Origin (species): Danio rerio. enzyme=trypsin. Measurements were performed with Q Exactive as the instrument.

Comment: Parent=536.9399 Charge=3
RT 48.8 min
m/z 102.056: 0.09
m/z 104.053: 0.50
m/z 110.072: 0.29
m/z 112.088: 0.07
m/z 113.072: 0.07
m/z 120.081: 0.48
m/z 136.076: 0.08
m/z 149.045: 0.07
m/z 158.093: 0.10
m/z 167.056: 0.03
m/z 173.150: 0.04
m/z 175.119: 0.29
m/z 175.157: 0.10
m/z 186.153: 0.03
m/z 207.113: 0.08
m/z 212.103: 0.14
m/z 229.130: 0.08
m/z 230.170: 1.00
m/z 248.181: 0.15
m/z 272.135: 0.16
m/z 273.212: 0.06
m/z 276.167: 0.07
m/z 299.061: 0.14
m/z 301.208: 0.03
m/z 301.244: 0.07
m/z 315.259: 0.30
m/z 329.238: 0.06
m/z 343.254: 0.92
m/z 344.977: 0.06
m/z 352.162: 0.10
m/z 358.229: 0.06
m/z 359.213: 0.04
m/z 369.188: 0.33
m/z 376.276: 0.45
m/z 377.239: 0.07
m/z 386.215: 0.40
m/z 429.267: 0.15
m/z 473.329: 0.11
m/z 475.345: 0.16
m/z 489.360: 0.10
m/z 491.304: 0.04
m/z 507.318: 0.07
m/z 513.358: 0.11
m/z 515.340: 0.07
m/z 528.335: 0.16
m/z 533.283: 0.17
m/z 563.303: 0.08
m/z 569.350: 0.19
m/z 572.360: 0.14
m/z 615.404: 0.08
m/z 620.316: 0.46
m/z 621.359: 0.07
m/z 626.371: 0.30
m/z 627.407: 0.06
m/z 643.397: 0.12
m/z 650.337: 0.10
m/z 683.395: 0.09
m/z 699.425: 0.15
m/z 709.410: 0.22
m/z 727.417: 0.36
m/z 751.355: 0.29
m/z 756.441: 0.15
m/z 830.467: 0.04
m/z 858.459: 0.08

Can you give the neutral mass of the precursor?
1607.798 Da. Working: subtract the proton mass 1.00728 from the m/z, then multiply by 3.

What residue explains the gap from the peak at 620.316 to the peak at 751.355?
The peaks are 131.039 apart, matching methionine (M) with residue mass 131.040.

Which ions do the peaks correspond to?
230.17 (cleaved tag), 343.25 (b1+), 104.05 (immonium M), 120.08 (immonium F), 620.32 (y5+), 386.22 (y3+), 727.42 (b5+), 369.19 (y3-NH3+), 315.26 (a1+), 626.37 (b4+), 751.36 (y6+), 175.12 (y1+), 709.41 (b5-H2O+), 569.35 (b3+), 533.28 (y4+), 272.14 (y2-NH3+), 699.43 (a5+), 212.10 (int(PN)), 158.09 (y1-NH3+), 102.06 (immonium E), 858.46 (b6+), 112.09 (immonium R-NH3), 830.47 (a6+)

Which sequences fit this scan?
(+229.16)-LPEGTMMSFPNR (99%)

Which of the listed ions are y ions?
y1, y3, y4, y5 and y6.

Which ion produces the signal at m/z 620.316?
The peak at m/z 620.316 belongs to y5+, i.e. the last 5 residues (SFPNR), charge 1+.

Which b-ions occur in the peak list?
b1, b3, b4, b5 and b6.